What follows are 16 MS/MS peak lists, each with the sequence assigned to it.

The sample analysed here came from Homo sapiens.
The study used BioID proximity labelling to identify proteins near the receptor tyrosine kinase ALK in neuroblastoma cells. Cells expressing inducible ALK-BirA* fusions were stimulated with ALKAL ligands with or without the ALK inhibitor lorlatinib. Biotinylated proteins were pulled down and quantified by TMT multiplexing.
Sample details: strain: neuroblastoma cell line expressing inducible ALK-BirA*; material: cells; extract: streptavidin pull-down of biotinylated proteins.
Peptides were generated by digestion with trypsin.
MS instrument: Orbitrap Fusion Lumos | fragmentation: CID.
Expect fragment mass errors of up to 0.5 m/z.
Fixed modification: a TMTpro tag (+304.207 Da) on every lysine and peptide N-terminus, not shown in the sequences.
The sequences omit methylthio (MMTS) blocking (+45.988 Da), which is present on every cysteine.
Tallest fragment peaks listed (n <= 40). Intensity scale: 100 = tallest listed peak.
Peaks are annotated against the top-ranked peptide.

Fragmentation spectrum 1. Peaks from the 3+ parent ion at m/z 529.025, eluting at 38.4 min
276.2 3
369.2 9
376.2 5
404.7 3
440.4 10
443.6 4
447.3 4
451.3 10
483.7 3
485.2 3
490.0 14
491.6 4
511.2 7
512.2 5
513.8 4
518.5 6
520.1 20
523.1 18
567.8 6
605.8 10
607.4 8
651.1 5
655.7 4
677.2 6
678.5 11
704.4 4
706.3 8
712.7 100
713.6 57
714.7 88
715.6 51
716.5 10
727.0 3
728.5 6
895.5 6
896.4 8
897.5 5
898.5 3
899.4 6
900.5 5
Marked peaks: 451.3 -> y1 +K, 607.4 -> y3 +GV, 706.3 -> y4 +V, 369.2 -> b1 2+ +K, 440.4 -> b3 2+ +AA, 490.0 -> b4 2+ +V, 518.5 -> b5 2+ +G, 567.8 -> b6 2+ +V, 523.1 -> precursor-H2O 3+
Candidate peptides:
* KAAVGVK | 85%
Intensity explained: 16%
Protein: Large ribosomal subunit protein uL4 (RPL4, P36578)
Protein's organism: Homo sapiens

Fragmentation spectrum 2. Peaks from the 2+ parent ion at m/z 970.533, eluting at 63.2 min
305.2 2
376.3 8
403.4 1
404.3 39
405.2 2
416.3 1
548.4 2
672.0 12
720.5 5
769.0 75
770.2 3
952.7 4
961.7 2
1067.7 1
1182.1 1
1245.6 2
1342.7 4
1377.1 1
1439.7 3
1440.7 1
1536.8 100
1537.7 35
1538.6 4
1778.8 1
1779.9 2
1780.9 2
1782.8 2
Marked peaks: 416.3 -> y3 +QLR, 1342.7 -> y12, 672.0 -> y12 2+, 1439.7 -> y13 +P, 720.5 -> y13 2+, 1536.8 -> y14 +P, 769.0 -> y14 2+, 404.3 -> b1 +V, 376.3 -> a1, 961.7 -> precursor-H2O 2+, 405.2 -> b1 iso1, 1440.7 -> y13 iso1, 1537.7 -> y14 iso1
Candidate peptides:
* VPPPPQSVSMAEQLR | 90%
Intensity explained: 91%
Protein: SHC-transforming protein 1 (SHC1, P29353)
Protein's organism: Homo sapiens

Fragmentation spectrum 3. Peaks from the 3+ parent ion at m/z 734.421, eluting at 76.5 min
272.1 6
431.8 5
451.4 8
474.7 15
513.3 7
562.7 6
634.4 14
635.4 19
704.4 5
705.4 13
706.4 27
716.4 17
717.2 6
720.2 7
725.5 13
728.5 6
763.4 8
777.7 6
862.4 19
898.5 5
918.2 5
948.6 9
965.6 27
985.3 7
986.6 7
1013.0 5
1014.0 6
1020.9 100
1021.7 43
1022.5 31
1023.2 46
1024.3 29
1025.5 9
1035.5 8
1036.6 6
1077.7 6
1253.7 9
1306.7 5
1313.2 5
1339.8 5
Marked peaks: 272.1 -> y2 +PR, 704.4 -> y3 +K, 948.6 -> y5 +ML, 1077.7 -> y6 +E, 1339.8 -> y8 +YV, 720.2 -> y9 2+ +V, 898.5 -> y12 2+ +VEE, 634.4 -> b3 +TVE, 763.4 -> b4 +E, 862.4 -> b5 +V, 431.8 -> b5 2+, 1025.5 -> b6 +Y, 513.3 -> b6 2+, 1253.7 -> b8 +VE, 965.6 -> b11 2+ +MLK, 1014.0 -> b12 2+ +P, 728.5 -> precursor-H2O 3+
Candidate peptides:
* TVEEVYVEMLKPR | 99%
Intensity explained: 27%
Protein: Disks large homolog 5 (DLG5, Q8TDM6)
Protein's organism: Homo sapiens

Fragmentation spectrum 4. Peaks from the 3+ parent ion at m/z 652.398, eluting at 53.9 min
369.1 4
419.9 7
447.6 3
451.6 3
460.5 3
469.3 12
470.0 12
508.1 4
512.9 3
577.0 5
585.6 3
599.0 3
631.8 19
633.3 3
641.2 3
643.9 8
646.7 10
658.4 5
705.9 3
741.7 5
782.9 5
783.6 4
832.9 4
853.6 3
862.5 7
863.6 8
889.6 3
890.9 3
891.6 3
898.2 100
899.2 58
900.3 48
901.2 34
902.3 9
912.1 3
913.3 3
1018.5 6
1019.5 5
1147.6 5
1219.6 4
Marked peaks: 658.4 -> y6, 1018.5 -> y10, 419.9 -> b2 2+ +KT, 469.3 -> b3 2+ +V, 512.9 -> b4 2+ +S, 705.9 -> b8 2+, 741.7 -> b9 2+ +A, 646.7 -> precursor-H2O 3+
Candidate peptides:
* KTVSSGELATVVR | 90%
Intensity explained: 12%
Protein: Semaphorin-4C (SEMA4C, Q9C0C4)
Protein's organism: Homo sapiens

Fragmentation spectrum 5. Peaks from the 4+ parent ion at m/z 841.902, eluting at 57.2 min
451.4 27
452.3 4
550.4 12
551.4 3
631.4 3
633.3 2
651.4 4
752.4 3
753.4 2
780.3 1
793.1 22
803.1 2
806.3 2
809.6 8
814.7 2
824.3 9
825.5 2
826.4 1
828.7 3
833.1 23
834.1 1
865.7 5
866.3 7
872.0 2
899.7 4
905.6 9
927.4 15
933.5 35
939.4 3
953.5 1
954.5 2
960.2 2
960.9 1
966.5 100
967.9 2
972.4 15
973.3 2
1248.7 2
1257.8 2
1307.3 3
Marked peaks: 451.4 -> y1 +K, 550.4 -> y2 +V, 651.4 -> y3 +T, 905.6 -> y14 2+, 828.7 -> y20 3+, 1248.7 -> b20-H2O 2+, 452.3 -> y1 iso1, 551.4 -> y2 iso1
Candidate peptides:
* VNFSEEGETEEDDQDSSHSSVTTVK | 90%
Intensity explained: 18%
Protein: Torsin-1A-interacting protein 1 (TOR1AIP1, Q5JTV8)
Protein's organism: Homo sapiens

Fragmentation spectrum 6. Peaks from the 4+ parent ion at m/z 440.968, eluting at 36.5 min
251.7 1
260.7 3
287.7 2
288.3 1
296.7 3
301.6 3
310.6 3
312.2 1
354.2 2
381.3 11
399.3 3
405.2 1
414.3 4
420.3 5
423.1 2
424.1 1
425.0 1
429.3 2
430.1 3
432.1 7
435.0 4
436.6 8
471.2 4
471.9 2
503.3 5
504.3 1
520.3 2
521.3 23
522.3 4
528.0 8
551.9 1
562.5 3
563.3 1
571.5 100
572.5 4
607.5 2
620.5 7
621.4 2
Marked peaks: 399.3 -> y3 +SHR, 528.0 -> y8 2+, 571.5 -> y9 2+ +S, 420.3 -> b1 +D, 521.3 -> b2 +T, 620.5 -> b3 +V, 503.3 -> b2-H2O, 381.3 -> y3-H2O or y9 3+, 436.6 -> precursor-H2O 4+, 504.3 -> b2-H2O iso1, 522.3 -> b2 iso1, 621.4 -> b3 iso1
Candidate peptides:
* DTVSLHQQCSHR | 99%
Intensity explained: 73%
Protein: Ankyrin repeat and KH domain-containing protein 1 (ANKHD1, Q8IWZ3)
Protein's organism: Homo sapiens

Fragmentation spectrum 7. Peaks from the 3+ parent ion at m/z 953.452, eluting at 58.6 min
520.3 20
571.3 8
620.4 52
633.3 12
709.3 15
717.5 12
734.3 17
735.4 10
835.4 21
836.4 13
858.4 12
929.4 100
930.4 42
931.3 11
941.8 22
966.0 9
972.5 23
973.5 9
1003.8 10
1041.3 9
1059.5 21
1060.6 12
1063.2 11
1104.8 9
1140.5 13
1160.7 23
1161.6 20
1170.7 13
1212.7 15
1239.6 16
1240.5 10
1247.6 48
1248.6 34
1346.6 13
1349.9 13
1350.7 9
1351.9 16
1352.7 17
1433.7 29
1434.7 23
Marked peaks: 520.3 -> y6, 633.3 -> y7 +I, 734.3 -> y8 +T, 835.4 -> y9 +T, 972.5 -> y10 +H, 1059.5 -> y11 +S, 1160.7 -> y12 +T, 1247.6 -> y13 +S, 1346.6 -> y14 +V, 1433.7 -> y15 +S, 709.3 -> b4, 858.4 -> b5 +C, 929.4 -> b6 +A, 1140.5 -> b8 +PN, 1239.6 -> b9 +V, 620.4 -> b9 2+, 1063.2 -> b18 2+, 717.5 -> y15 2+ or y22 3+, 735.4 -> y8 iso1, 836.4 -> y9 iso1, 930.4 -> b6 iso1, 973.5 -> y10 iso1, 1060.6 -> y11 iso1, 1161.6 -> y12 iso1, 1240.5 -> b9 iso1, 1248.6 -> y13 iso1, 1434.7 -> y15 iso1
Candidate peptides:
* MSGECAPNVSVSVSTSHTTISGGGSR | 99%
Intensity explained: 80%
Protein: Keratin, type II cytoskeletal 1 (KRT1, P04264)
Protein's organism: Homo sapiens

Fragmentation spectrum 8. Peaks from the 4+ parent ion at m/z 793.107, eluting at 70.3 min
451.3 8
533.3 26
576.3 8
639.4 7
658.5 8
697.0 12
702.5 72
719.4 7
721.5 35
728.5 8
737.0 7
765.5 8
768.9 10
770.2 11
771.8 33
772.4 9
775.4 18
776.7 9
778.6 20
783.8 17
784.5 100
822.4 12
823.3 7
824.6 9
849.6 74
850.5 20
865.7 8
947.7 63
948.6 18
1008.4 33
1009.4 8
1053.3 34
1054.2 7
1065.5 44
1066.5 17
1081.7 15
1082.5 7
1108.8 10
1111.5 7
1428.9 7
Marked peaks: 719.4 -> y13 2+, 947.7 -> y17 2+, 1053.3 -> y19 2+ +PN, 702.5 -> y19 3+, 1081.7 -> y20 2+ +G, 721.5 -> y20 3+, 783.8 -> y21 3+ +W, 865.7 -> y23 3+ +PC, 576.3 -> b3 +SPS, 822.4 -> b5 +PC, 1008.4 -> b6 +W, 1065.5 -> b7 +G, 533.3 -> b7 2+, 737.0 -> b11 2+, 849.6 -> y15 2+ or y7, 823.3 -> b5 iso1, 1009.4 -> b6 iso1, 1066.5 -> b7 iso1
Candidate peptides:
* SPSPCWGPNPVPYPGDLGCHESSPHR | 90%
Intensity explained: 58%
Protein: Keratinocyte proline-rich protein (KPRP, Q5T749)
Protein's organism: Homo sapiens

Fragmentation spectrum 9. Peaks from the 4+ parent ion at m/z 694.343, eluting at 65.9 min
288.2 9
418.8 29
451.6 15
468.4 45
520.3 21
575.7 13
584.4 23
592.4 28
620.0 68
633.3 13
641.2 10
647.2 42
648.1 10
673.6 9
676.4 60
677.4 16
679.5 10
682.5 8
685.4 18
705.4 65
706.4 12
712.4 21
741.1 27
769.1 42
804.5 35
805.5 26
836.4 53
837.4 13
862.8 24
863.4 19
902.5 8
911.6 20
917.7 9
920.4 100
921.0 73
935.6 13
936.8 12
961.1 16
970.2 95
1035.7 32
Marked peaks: 288.2 -> y2 +IR, 633.3 -> y5 +TED, 902.5 -> y8 +PAT, 520.3 -> y9 2+ +H, 584.4 -> y10 2+ +Q, 620.0 -> y11 2+ +A, 676.4 -> y12 2+ +L, 741.1 -> y13 2+ +E, 862.8 -> y15 2+ +DE, 920.4 -> y16 2+ +D, 970.2 -> y17 2+ +V, 647.2 -> y17 3+, 1035.7 -> y18 2+ +M, 592.4 -> b3 +ASE, 705.4 -> b4 +I, 836.4 -> b5 +M, 935.6 -> b6 +V, 468.4 -> b6 2+, 769.1 -> b11 2+, 804.5 -> b12 2+ +A, 911.6 -> y16-H2O 2+, 961.1 -> y17-H2O 2+, 451.6 -> y12 3+ or y8 2+, 706.4 -> b4 iso1, 837.4 -> b5 iso1
Candidate peptides:
* ASEIMVDDEELAQHPATTEDIR | 99%
Intensity explained: 76%
Protein: pre-rRNA 2'-O-ribose RNA methyltransferase FTSJ3 (FTSJ3, Q8IY81)
Protein's organism: Homo sapiens

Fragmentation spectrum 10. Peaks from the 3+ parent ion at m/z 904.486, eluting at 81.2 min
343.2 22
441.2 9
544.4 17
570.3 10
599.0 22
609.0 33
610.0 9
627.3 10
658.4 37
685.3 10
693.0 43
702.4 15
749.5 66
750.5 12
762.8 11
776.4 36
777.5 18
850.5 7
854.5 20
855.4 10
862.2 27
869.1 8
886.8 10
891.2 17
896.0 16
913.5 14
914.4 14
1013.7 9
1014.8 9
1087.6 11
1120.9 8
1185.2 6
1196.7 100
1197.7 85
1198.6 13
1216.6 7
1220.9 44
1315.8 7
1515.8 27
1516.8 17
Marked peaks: 343.2 -> y3 +APR, 570.3 -> y5 +VQ, 685.3 -> y6 +D, 913.5 -> y8 +EV, 1196.7 -> y11 +PSV, 599.0 -> y11 2+, 776.4 -> b5, 1087.6 -> b8 +PDV, 544.4 -> b8 2+, 1216.6 -> b9 +E, 609.0 -> b9 2+, 1315.8 -> b10 +V, 658.4 -> b10 2+, 1515.8 -> b12 +SL, 850.5 -> b14 2+ +PS, 1120.9 -> b19 2+, 1185.2 -> b20 2+ +Q, 1220.9 -> b21 2+ +A, 693.0 -> b11-H2O 2+, 749.5 -> b12-H2O 2+, 891.2 -> b15-H2O 2+, 777.5 -> b5 iso1, 1197.7 -> y11 iso1, 1516.8 -> b12 iso1
Candidate peptides:
* AEVTAPDVEVSLPSVEVDVQAPR | 90%
Intensity explained: 77%
Protein: Protein AHNAK2 (AHNAK2, Q8IVF2)
Protein's organism: Homo sapiens

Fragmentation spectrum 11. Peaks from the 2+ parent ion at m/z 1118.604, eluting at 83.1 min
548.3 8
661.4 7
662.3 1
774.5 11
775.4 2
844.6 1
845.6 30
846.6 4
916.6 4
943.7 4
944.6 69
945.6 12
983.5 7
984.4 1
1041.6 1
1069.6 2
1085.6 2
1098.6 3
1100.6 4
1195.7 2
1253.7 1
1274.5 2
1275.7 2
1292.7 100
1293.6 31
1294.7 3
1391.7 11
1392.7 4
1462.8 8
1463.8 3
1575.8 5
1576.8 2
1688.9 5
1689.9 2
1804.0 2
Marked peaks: 983.5 -> y9, 1098.6 -> y10 +D, 1195.7 -> y11 +P, 1292.7 -> y12 +P, 1391.7 -> y13 +V, 1462.8 -> y14 +A, 1575.8 -> y15 +L, 1688.9 -> y16 +L, 1804.0 -> y17 +D, 548.3 -> b2 +QD, 661.4 -> b3 +L, 774.5 -> b4 +L, 845.6 -> b5 +A, 944.6 -> b6 +V, 1041.6 -> b7 +P, 1253.7 -> b9 +PD, 1275.7 -> y12-NH3, 916.6 -> a6, 662.3 -> b3 iso1, 775.4 -> b4 iso1, 846.6 -> b5 iso1, 945.6 -> b6 iso1, 984.4 -> y9 iso1, 1293.6 -> y12 iso1, 1392.7 -> y13 iso1, 1463.8 -> y14 iso1, 1576.8 -> y15 iso1, 1689.9 -> y16 iso1
Candidate peptides:
* QDLLAVPPDLTSAAAMYR | 99%
Intensity explained: 95%
Protein: Netrin receptor UNC5C (UNC5C, O95185)
Protein's organism: Homo sapiens

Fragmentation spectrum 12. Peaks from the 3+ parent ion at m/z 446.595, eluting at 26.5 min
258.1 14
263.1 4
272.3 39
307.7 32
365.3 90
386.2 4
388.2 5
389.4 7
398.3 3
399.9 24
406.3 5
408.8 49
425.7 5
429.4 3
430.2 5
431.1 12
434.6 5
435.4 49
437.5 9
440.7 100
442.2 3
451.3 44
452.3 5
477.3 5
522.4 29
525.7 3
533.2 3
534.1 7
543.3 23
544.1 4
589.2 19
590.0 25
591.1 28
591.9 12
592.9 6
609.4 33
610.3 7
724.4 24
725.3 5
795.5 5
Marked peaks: 451.3 -> y1 +K, 522.4 -> y2 +A, 609.4 -> y3 +S, 724.4 -> y4 +D, 795.5 -> y5 +A, 398.3 -> y5 2+, 406.3 -> b1 +T, 543.3 -> b2 +H, 272.3 -> b2 2+, 307.7 -> b3 2+ +A, 365.3 -> b4 2+ +D, 408.8 -> b5 2+ +S, 399.9 -> b5-H2O 2+, 435.4 -> b6-H2O 2+, 440.7 -> precursor-H2O 3+, 452.3 -> y1 iso1, 544.1 -> b2 iso1, 610.3 -> y3 iso1, 725.3 -> y4 iso1
Candidate peptides:
* THADSAK | 99%
Intensity explained: 75%
Protein: GRB2-associated-binding protein 1 (GAB1, Q13480)
Protein's organism: Homo sapiens

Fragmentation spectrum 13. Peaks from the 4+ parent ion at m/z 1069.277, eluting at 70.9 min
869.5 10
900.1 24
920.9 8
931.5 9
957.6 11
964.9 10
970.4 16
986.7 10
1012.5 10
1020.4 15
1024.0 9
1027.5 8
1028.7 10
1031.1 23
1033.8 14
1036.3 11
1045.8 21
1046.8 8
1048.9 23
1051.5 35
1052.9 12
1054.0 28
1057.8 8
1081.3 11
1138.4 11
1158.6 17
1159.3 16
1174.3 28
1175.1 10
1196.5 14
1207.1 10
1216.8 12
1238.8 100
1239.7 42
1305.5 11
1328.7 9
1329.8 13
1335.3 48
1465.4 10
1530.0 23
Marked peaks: 1028.7 -> y9, 1216.8 -> y11 +ST, 900.1 -> y16 2+, 964.9 -> y17 2+ +E, 1057.8 -> y19 2+ +DA, 931.5 -> b7, 1045.8 -> b15 2+, 1081.3 -> b16 2+ +A, 1174.3 -> b18 2+ +DA, 1238.8 -> b19 2+ +E, 1465.4 -> b23 2+, 1530.0 -> b24 2+ +E, 970.4 -> b8-H2O, 1196.5 -> b10-NH3 or y30 3+
Candidate peptides:
* GPGGNEDGPQKLDSEADAEPQDLESTNLLESEAPR | 90%
Intensity explained: 41%
Protein: E3 ubiquitin-protein ligase TRIM47 (TRIM47, Q96LD4)
Protein's organism: Homo sapiens

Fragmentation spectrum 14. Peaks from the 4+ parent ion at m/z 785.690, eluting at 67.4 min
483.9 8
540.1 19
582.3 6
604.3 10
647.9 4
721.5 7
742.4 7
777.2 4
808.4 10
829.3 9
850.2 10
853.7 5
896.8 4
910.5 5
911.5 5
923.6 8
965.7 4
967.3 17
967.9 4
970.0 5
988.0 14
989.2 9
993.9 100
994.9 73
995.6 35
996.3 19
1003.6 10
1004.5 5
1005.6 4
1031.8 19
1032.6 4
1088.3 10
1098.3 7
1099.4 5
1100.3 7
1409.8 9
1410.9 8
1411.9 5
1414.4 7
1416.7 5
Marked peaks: 582.3 -> y2 +MK, 808.4 -> y4 +PE, 742.4 -> y9 2+, 850.2 -> y11 2+ +SQ, 923.6 -> y12 2+ +F, 483.9 -> b3 2+ +KTQ, 647.9 -> b6 2+ +LQS, 721.5 -> b7 2+ +F, 829.3 -> b9 2+ +SQ, 910.5 -> b10 2+ +Y, 1031.8 -> b12 2+ +IE, 540.1 -> y6 2+ or b4 2+, 604.3 -> b5 2+ or y7 2+, 967.3 -> b11 2+ or y13 2+
Candidate peptides:
* KTQLQSFSQYIENRPEMK | 99%
Intensity explained: 28%
Protein: EH domain-binding protein 1 (EHBP1, Q8NDI1)
Protein's organism: Homo sapiens

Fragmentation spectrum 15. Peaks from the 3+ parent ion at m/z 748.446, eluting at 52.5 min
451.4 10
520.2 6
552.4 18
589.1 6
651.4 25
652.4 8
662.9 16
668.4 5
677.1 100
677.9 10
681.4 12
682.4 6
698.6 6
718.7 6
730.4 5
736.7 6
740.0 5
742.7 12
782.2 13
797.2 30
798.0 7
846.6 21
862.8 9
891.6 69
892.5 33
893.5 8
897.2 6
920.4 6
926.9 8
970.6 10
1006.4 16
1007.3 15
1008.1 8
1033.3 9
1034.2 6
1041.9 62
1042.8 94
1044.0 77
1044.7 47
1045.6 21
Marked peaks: 451.4 -> y1 +K, 552.4 -> y2 +T, 681.4 -> y3 +E, 891.6 -> y5 +PL, 662.9 -> y6 2+ +K, 797.2 -> y9 2+ +PTA, 862.8 -> y10 2+ +M, 926.9 -> y11 2+ +Q, 520.2 -> b2 +SQ, 651.4 -> b3 +M, 920.4 -> b6 +PTA, 677.1 -> b7 2+ +K, 782.2 -> b9 2+ +PL, 846.6 -> b10 2+ +E, 897.2 -> b11 2+ +T, 730.4 -> b4-H2O, 742.7 -> precursor-H2O 3+, 652.4 -> b3 iso1, 682.4 -> y3 iso1, 892.5 -> y5 iso1
Candidate peptides:
* SQMPTAKPLETK | 99%
Intensity explained: 49%
Protein: Transcription initiation factor TFIID subunit 3 (TAF3, Q5VWG9)
Protein's organism: Homo sapiens

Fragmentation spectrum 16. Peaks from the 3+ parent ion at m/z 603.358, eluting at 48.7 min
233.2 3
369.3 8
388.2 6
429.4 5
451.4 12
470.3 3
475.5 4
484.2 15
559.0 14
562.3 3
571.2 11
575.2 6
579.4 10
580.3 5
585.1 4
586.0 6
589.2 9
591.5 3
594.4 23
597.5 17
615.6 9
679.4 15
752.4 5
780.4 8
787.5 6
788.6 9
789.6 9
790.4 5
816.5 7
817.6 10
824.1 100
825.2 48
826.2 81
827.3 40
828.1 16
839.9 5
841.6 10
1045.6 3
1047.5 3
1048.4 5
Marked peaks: 451.4 -> y1 +K, 579.4 -> y2 +Q, 841.6 -> y4 +CI, 369.3 -> b1 2+ +K, 484.2 -> b3 2+ +TE, 559.0 -> b4 2+ +C, 615.6 -> b5 2+ +I, 679.4 -> b6 2+ +Q, 597.5 -> precursor-H2O 3+, 580.3 -> y2 iso1
Candidate peptides:
* KTECIQK | 95%
Intensity explained: 20%